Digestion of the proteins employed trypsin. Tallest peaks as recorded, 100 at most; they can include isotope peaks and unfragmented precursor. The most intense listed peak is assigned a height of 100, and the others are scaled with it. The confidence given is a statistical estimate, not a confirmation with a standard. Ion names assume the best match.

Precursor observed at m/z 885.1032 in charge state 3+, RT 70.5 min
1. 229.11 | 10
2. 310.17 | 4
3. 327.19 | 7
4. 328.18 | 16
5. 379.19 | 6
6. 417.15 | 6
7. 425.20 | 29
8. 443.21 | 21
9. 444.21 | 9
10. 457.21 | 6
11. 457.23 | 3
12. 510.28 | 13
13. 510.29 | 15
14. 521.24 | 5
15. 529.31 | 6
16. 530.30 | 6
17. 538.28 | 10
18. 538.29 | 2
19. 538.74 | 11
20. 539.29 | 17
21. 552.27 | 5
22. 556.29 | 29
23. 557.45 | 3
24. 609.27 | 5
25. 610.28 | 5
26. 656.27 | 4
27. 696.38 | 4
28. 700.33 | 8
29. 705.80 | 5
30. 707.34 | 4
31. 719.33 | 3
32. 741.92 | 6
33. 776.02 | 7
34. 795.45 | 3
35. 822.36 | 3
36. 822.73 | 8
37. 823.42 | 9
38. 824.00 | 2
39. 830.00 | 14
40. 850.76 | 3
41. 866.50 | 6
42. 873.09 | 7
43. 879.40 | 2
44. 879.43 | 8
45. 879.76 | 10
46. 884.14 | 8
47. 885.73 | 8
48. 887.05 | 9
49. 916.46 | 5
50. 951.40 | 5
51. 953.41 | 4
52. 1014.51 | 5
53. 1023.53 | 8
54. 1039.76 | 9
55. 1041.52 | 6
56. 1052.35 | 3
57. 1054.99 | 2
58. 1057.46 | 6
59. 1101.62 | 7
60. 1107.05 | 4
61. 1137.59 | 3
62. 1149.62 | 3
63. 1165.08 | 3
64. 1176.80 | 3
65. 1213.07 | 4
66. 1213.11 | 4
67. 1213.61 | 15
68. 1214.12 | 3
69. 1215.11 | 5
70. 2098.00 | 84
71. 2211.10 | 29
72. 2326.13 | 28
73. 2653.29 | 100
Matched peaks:
521.24 → y4
707.34 → y6 +VS
822.36 → y7 +D
951.40 → y8 +E
705.80 → y13 2+
2098.00 → y20
2211.10 → y21 +I
2326.13 → y22 +D
1213.11 → y23 2+ +V
229.11 → b2 +EV
328.18 → b3 +V
443.21 → b4 +D
556.29 → b5 +I
916.46 → b18 2+
1023.53 → b20 2+ +DV
310.17 → b3-H2O
425.20 → b4-H2O
538.29 → b5-H2O
741.92 → b15-H2O 2+
1014.51 → b20-H2O 2+
879.43 → precursor-NH3 3+
2653.29 → precursor
444.21 → b4 M+1
879.76 → precursor-NH3 3+ M+1
Candidate peptides: {"EVVDIPLVLHGASGLSDEDVSDC[Carbamidomethyl]VK": "90%"}
Modified residues: carbamidomethylation on C23
Elemental formula: C113H185N29O42S
Precursor error: -2.8 ppm
Explained intensity: 58%
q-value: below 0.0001
Precursor neutral mass: 2652.288 Da